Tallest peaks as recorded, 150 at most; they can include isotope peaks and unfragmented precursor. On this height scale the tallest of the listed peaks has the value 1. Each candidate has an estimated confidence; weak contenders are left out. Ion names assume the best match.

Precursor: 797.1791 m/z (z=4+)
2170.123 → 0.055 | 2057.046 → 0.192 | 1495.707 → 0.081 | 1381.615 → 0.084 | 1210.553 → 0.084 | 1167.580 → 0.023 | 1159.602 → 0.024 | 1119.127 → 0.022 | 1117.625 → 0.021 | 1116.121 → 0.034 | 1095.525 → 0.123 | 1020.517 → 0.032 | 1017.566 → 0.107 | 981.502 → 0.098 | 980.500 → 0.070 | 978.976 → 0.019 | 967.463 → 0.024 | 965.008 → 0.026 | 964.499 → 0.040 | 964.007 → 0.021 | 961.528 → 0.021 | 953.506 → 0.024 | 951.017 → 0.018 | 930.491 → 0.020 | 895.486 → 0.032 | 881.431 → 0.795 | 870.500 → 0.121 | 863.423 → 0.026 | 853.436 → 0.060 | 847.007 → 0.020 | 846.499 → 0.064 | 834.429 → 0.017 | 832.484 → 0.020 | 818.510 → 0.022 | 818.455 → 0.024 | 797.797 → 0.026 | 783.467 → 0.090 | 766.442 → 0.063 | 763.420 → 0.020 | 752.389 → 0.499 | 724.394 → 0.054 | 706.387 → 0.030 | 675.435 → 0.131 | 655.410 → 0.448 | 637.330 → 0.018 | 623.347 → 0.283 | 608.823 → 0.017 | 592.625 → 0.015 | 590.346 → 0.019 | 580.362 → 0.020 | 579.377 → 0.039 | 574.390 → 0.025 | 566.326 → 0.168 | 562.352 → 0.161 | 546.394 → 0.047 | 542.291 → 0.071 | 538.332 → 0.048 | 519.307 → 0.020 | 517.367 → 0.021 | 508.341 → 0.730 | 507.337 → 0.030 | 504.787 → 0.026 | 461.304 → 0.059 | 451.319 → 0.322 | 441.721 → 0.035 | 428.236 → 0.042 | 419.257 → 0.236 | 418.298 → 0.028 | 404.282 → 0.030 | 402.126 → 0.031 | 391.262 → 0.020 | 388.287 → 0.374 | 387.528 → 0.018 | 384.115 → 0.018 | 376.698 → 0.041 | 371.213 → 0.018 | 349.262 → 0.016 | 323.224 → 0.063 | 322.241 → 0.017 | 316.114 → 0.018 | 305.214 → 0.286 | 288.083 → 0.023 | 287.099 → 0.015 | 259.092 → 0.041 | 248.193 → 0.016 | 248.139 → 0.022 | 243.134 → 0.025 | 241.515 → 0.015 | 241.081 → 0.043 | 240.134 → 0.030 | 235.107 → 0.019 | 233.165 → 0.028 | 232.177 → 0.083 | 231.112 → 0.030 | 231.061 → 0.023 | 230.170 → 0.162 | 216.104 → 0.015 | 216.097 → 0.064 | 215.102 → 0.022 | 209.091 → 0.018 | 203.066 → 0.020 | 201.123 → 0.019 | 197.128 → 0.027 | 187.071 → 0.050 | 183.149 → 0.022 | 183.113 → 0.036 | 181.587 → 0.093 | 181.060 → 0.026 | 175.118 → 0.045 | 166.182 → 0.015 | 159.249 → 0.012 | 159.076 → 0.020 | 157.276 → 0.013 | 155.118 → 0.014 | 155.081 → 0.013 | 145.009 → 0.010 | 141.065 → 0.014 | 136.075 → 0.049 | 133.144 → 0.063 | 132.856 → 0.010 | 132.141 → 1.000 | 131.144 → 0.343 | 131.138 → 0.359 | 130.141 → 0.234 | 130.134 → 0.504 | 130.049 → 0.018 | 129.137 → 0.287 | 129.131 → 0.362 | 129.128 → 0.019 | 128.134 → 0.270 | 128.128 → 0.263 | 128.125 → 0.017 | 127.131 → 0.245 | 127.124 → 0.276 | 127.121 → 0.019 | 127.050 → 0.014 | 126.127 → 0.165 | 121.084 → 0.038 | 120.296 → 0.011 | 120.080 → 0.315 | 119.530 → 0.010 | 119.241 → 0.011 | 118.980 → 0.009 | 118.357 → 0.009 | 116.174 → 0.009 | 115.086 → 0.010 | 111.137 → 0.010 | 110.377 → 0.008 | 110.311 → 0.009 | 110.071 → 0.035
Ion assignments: imm F 120.080 | imm F 13C 121.084 | reporter ion 126.127 | reporter ion 127.121 | reporter ion 127.124 | reporter ion 127.131 | reporter ion 128.125 | reporter ion 128.128 | reporter ion 128.134 | reporter ion 129.128 | reporter ion 129.131 | reporter ion 129.137 | reporter ion 130.134 | reporter ion 130.141 | reporter ion 131.138 | reporter ion 131.144 | reporter ion 132.141 | reporter ion 133.144 | GE-CO internal 159.076 | GE internal 187.071 | DD-CO internal 203.066 | VD internal 215.102 | SQ internal 216.097 | DD internal 231.061 | FS internal 235.107 | EE-H2O internal 241.081 | EL internal 243.134 | EE internal 259.092 | DGN internal 287.099 | DDG internal 288.083 | cleaved tag 305.214 | GEE internal 316.114 | a1 391.262 | DDGN internal 402.126 | b1 419.257 | y1 451.319 | y2 508.341 | a2 538.332 | LK(+304.21) internal 546.394 | K(+304.21)E internal 562.352 | b2 566.326 | b3 623.347 | y3 655.410 | LK(+304.21)E internal 675.435 | a4 724.394 | b4 752.389 | y4-NH3 766.442 | y4 783.467 | y9++ 846.499 | y9++ 13C 847.007 | a5 853.436 | b5-H2O 863.423 | y5 870.500 | b5 881.431 | b12++ 964.007 | b6 980.500 | y6 1017.566 | b7 1095.525 | b8 1210.553 | b10 1381.615
Proposed sequence: (+304.21)-NFGEEVDDGNLK(+304.21)ELFSQFGK(+304.21) (confidence 0.99)
Calculated monoisotopic mass: 3184.6862 Da
Error: +0.3 ppm
Explained intensity: 77%
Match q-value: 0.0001
Species: Mus musculus

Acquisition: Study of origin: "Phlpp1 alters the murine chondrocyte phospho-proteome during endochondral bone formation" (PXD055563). Organism: Mus musculus. The enzyme used for digestion was trypsin. The instrument used was Orbitrap Fusion Lumos.